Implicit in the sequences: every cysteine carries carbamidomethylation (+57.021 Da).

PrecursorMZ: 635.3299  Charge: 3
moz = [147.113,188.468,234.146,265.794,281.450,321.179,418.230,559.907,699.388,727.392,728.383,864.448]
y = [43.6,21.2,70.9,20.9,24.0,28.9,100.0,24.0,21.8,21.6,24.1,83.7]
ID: LRNANSAHHDSVALPSSK
Est. probability: 90%
Modifications: none; Elemental formula: C79H130N28O27; Error: +1.0 ppm; Bond coverage: 6 of 17; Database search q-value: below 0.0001; Observed mass: 1902.968 Da
Annotated peaks:
mz,ion
147.113,y1
234.146,y2
321.179,y3
418.230,y4
699.388,a7
727.392,b7
864.448,b8

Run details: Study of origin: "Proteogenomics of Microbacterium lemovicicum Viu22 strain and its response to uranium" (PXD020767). Sampled organism(s): Microbacterium sp. LEw-1055. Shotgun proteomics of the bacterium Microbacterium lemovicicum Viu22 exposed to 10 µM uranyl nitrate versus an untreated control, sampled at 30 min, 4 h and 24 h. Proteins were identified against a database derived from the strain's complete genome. The sample: strain: Viu22. The digesting enzyme was trypsin. The mass spectrometer was Q Exactive HF.